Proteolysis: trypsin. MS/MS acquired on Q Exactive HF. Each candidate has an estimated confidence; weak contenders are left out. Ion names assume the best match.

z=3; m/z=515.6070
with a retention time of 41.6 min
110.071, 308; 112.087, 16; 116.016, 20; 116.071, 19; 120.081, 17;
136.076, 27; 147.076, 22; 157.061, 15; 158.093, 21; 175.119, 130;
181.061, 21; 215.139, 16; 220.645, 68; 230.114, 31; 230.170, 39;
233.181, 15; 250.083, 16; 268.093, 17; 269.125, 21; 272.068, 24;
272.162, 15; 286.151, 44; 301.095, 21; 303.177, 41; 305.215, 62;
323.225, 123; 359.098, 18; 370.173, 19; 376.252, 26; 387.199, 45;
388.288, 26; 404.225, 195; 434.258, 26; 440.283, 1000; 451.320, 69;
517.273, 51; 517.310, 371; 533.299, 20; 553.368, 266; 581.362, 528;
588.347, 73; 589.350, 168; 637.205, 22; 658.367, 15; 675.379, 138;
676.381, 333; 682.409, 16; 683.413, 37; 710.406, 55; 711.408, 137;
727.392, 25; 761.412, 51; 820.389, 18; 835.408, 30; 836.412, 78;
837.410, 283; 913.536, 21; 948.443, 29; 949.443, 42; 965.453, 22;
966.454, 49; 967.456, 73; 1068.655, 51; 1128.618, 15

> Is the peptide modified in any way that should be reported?
Yes, list a TMTpro tag on the N-terminus and carbamidomethylation on C4.

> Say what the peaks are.
175.119,y_1 +R
303.177,y_2 +Q
404.225,y_3 +T
517.310,y_4 +L
588.347,y_5 +A
675.379,y_6 +S
835.408,y_7 +C[Carbamidomethyl]
581.362,b_2 +[TMTpro]-YL
710.406,b_3 +E
158.093,y_1-NH3
286.151,y_2-NH3
387.199,y_3-NH3
440.283,a_1
553.368,a_2
682.409,a_3
215.139,internal LT
230.114,internal TQ
272.162,internal SAL
112.087,immonium R-NH3
136.076,immonium Y
305.215,intact tag

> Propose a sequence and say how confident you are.
#1 [TMTpro]-YLEC[Carbamidomethyl]SALTQR, 99%

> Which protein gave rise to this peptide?
Ras-related C3 botulinum toxin substrate 1 (Rac1, Q6RUV5), residues 154 to 163 (not unique: other genes encoding it, 2).

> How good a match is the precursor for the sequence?
The m/z should be 515.6069 in theory, so the error is +0.2 ppm.

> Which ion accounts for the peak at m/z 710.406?
The ion b_3 gives the peak at m/z 710.406; it corresponds to the first 3 residues (YLE), charge 1+.